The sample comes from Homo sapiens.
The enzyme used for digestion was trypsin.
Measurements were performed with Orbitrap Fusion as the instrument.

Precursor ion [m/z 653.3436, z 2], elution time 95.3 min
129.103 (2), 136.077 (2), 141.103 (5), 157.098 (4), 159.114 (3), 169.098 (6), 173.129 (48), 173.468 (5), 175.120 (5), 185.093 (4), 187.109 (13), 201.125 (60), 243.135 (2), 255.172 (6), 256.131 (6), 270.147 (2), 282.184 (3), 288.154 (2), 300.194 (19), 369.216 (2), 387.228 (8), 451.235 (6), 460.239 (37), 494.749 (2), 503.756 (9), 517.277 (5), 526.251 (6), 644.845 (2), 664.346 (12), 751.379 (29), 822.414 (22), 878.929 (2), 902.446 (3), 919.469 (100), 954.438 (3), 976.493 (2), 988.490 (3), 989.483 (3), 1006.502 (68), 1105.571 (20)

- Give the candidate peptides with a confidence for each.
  {"SLVSPASFENVR": "99%"}

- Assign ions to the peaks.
  919.469 (y_8) | 1006.502 (y_9) | 201.125 (b_2) | 173.129 (a_2) | 460.239 (y_8^2) | 751.379 (y_6) | 822.414 (y_7) | 1105.571 (y_10) | 300.194 (b_3) | 187.109 (VS internal) | 664.346 (y_5) | 503.756 (y_9^2) | 387.228 (b_4) | 256.131 (SPA internal) | 451.235 (y_8-H2O^2) | 169.098 (PA internal) | 517.277 (y_4) | 175.120 (y_1) | 141.103 (PA-CO internal) | 185.093 (SP internal) | 157.098 (SP-CO internal) | 989.483 (y_9-NH3) | 902.446 (y_8-NH3) | 988.490 (y_9-H2O) | 282.184 (b_3-H2O) | 159.114 (VS-CO internal) | 494.749 (y_9-H2O^2) | 369.216 (b_4-H2O)

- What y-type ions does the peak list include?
  y1, y4, y5, y6, y7, y8, y9 and y10.

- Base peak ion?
  m/z 919.469, ion y_8, the last 8 residues (PASFENVR), charge 1+.

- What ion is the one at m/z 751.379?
  mz=751.379; ion=y_6; description=the last 6 residues (SFENVR), charge 1+